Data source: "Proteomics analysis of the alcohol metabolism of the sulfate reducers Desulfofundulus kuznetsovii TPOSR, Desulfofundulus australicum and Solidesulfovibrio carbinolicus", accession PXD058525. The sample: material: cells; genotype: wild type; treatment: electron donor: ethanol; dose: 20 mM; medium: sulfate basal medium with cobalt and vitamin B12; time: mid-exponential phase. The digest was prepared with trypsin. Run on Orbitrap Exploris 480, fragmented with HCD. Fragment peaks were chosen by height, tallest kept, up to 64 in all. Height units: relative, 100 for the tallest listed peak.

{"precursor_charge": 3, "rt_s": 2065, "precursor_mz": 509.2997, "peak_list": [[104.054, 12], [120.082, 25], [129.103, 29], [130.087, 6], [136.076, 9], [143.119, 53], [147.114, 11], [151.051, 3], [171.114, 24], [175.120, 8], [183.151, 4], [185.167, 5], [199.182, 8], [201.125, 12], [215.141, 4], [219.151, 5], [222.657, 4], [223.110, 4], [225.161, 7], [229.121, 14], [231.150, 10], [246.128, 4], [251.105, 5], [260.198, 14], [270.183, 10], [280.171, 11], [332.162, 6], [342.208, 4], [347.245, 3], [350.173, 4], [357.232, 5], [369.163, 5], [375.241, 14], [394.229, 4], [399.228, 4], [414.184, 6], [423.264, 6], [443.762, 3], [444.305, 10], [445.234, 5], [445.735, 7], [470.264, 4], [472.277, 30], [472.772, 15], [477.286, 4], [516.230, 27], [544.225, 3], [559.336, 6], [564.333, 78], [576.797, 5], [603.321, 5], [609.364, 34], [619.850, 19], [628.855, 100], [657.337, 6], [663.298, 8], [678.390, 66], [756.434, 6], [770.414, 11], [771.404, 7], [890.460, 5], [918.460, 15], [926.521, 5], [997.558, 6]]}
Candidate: GLVELAGVLDDRIR
How sure: very high
Other contenders: n/a
Modifications: none; Molecular formula: C66H116N20O21; Theoretical neutral mass: 1524.8624 Da; Precursor mass error: +9.7 ppm; Intensity explained: 57%; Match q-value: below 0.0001; Source protein: Uncharacterized protein (C3Y92_14695, A0A4P6HMW8); Position in protein: 43-56
Assignments:
175.12 → y1
444.31 → y3
222.66 → y3²⁺
559.34 → y4
280.17 → y4²⁺
394.23 → y6²⁺
443.76 → y7²⁺
472.28 → y8²⁺
564.33 → y10²⁺
628.86 → y11²⁺
678.39 → y12²⁺
171.11 → b2
270.18 → b3
399.23 → b4
619.85 → b12²⁺
657.34 → y5-NH3
770.41 → y6-NH3
926.52 → y8-NH3
997.56 → y9-NH3
143.12 → a2
201.13 → VE-CO internal
229.12 → VE internal